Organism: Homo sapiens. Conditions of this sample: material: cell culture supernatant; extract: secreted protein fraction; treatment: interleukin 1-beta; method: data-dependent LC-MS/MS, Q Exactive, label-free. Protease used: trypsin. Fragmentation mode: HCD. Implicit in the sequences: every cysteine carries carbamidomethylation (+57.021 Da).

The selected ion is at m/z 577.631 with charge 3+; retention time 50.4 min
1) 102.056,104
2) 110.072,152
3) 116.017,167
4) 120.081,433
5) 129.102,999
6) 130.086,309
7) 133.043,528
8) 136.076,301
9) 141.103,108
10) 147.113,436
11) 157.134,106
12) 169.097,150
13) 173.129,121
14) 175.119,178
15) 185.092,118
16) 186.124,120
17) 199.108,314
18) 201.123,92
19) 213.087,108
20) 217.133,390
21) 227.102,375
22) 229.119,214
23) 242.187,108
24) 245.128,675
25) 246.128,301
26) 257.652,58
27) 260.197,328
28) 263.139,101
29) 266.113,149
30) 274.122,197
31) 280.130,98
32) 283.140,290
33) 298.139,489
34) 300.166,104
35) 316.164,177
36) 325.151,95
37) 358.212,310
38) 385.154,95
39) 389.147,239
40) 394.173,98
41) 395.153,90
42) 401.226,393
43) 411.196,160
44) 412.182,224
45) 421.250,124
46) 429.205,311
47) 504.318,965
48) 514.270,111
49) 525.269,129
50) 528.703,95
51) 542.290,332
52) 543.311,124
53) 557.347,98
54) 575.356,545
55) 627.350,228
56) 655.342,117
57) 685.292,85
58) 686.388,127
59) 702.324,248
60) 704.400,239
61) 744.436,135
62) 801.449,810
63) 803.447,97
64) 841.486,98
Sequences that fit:
1) NGKEICLDPEAPFLK 0.99
Modifications: only the fixed ones; Molecular formula: C77H123N19O24S; Intensity explained: 83%; Bond coverage: 10 of 14; Precursor neutral mass: 1729.871 Da
Peak labels: E immonium = 102.06, F immonium = 120.08, y1-18 = 129.10, y1-17 = 130.09, C(cam) immonium = 133.04, AP-28 internal = 141.10, y1 = 147.11, AP internal = 169.10, DP-28 internal = 185.09, GK internal = 186.12, PE-28 internal = 199.11, LD-28 internal = 201.12, DP internal = 213.09, PF-28 internal = 217.13, PE internal = 227.10, LD internal = 229.12, y2-18 = 242.19, PF internal = 245.13, IC-28 internal = 246.13, y2 = 260.20, b5-17^2+ = 263.14, IC internal = 274.12, PEA-18 internal = 280.13, b3-17 = 283.14, PEA internal = 298.14, b3 = 300.17, APF internal = 316.16, PFL internal = 358.21, CLD internal = 389.15, y7^2+ = 401.23, b4-18 = 411.20, b4-17 = 412.18, b4 = 429.21, y4 = 504.32, b5-17 = 525.27, b5 = 542.29, y5 = 575.36, PEAPFL internal = 655.34, b6-17 = 685.29, y6-18 = 686.39, b6 = 702.32, y6 = 704.40, y7 = 801.45